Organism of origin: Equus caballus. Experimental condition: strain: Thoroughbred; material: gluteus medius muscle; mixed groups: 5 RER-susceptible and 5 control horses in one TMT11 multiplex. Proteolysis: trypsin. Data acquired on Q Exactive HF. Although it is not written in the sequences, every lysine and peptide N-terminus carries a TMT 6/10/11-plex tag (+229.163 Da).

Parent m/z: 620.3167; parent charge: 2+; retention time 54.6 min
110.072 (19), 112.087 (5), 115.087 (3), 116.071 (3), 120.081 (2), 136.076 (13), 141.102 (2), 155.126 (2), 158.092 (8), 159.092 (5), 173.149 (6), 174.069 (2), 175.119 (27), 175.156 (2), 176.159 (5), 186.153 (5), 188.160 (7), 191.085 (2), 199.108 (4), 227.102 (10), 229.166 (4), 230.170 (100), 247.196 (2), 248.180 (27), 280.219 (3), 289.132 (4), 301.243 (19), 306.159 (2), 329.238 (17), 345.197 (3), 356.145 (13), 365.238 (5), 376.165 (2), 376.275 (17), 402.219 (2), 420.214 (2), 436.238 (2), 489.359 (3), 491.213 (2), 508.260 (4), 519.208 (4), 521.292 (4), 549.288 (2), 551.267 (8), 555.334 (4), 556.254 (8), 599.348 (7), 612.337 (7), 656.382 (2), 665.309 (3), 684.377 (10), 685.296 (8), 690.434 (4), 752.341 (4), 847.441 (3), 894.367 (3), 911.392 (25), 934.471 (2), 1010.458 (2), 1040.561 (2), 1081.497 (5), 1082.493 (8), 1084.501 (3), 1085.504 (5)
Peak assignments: 112.087 -> Imm-R-NH3; 136.076 -> Imm-Y; 158.092 -> y1-NH3; 175.119 -> y1; 230.170 -> tag ion; 289.132 -> y2-NH3; 301.243 -> a1; 306.159 -> y2; 329.238 -> b1; 356.145 -> PEE internal; 376.165 -> y3-NH3; 519.208 -> PEEY internal; 555.334 -> b3; 556.254 -> y4; 656.382 -> a4; 684.377 -> b4; 685.296 -> y5; 847.441 -> b5; 894.367 -> y7-NH3; 911.392 -> y7; 934.471 -> b6
Leading candidate: VPEEYSMR
Certainty: 0.90
Mods: only the fixed ones
Chemical formula: C51[13C]4H87N12[15N]O17S
Bonds covered: 6 of 7
Source protein: Alpha-2-macroglobulin (A2M, F6RI47)
Residues: 1310-1317
Protein's organism: Equus caballus
Order not shown by the fragments: P2-E3